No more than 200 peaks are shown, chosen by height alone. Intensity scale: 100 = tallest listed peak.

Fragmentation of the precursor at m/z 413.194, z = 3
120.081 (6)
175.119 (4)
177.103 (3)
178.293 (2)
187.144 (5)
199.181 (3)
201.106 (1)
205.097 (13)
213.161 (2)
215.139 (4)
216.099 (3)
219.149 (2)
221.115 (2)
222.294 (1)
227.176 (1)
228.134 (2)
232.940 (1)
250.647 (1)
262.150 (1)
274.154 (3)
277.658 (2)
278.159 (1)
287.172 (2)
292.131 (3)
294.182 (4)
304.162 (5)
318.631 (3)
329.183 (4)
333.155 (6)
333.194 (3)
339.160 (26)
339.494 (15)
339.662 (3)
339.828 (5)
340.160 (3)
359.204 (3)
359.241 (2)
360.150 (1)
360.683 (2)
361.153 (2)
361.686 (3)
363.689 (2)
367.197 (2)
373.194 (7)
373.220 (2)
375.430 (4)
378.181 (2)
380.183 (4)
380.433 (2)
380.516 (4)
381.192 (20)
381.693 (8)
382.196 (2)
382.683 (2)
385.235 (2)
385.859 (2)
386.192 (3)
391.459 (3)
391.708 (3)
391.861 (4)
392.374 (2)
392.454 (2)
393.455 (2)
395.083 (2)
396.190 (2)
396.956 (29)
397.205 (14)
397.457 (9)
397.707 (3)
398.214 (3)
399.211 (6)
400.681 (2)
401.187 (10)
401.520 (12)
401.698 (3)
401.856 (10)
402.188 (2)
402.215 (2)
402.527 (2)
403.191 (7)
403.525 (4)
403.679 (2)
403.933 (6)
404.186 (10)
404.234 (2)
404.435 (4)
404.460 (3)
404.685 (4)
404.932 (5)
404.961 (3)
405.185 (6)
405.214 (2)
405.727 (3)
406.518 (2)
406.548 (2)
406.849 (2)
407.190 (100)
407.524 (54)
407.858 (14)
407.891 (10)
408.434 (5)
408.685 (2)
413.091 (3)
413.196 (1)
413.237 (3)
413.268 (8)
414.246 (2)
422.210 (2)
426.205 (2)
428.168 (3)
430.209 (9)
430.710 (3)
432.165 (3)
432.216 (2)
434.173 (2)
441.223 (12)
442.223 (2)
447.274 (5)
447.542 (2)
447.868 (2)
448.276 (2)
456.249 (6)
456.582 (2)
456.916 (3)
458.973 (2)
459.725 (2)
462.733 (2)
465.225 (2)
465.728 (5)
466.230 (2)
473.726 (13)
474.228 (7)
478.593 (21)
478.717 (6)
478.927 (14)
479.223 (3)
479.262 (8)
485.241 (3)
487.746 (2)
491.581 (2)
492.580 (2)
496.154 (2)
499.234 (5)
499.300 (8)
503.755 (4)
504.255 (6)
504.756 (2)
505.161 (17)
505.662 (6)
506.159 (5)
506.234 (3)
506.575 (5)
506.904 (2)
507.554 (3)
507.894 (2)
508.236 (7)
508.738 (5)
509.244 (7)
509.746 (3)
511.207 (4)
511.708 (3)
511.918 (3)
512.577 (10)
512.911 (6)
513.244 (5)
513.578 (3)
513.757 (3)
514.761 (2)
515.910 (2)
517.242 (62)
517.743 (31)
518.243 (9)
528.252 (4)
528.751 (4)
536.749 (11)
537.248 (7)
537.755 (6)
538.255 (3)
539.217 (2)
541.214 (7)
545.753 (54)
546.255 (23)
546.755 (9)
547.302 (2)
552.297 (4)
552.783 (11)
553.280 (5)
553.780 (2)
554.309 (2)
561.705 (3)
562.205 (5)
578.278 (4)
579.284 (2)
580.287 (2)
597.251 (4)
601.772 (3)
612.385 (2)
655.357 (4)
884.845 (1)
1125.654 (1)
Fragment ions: 175.119 [y1 +R], 304.162 [y2 +E], 441.223 [y3 +H], 221.115 [y3++], 554.309 [y4 +L], 277.658 [y4++], 655.357 [y5 +T], 401.698 [y6++ +M(+15.99)], 430.209 [y7++ +G], 473.726 [y8++ +S], 517.242 [y9++ +S], 545.753 [y10++ +G], 205.097 [b2 +FG], 292.131 [b3 +S], 398.214 [y7-CH4SO++], 485.241 [y9-CH4SO++], 508.236 [y9-H2O++], 513.757 [y10-CH4SO++], 536.749 [y10-H2O++], 361.153 [b4-H2O], 177.103 [a2], 391.861 [precursor-CH4SO+++], 407.190 [precursor-H2O+++], 413.196 [precursor+++], 187.144 [internal TL-CO], 215.139 [internal TL], 499.234 [internal M(+15.99)TLH], 120.081 [imm. F], 278.159 [y4++ isotope], 407.524 [precursor-H2O+++ isotope], 407.858 [precursor-H2O+++ 2nd isotope], 430.710 [y7++ isotope], 442.223 [y3 isotope], 474.228 [y8++ isotope], 508.738 [y9-H2O++ isotope], 517.743 [y9++ isotope], 518.243 [y9++ 2nd isotope], 537.248 [y10-H2O++ isotope], 537.755 [y10-H2O++ 2nd isotope], 538.255 [y10-H2O++ 3rd isotope], 546.255 [y10++ isotope], 546.755 [y10++ 2nd isotope]
Possible sequences:
1) FGSSGM(+15.99)TLHER - 0.99
Modified residues: oxidation on M6 | Chemical formula: C51H80N16O18S | Cleavages seen: 10 of 10 | Observed mass: 1236.560 Da | Specificity: one end was not made by the enzyme | Order not fixed by the main ion series: none

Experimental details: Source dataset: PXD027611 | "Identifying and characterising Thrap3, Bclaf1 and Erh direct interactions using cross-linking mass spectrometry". The sample is from Mus musculus. Sample details: strain: mouse embryonic stem cells; material: nuclear extract; treatment: DSSO cross-linking; extract: anti-ARID1A immunoprecipitation, high-pH reversed-phase fractionated. Proteins were proteolysed with trypsin. Mass spectrometer: Orbitrap Fusion Lumos. Fragmentation method: CID.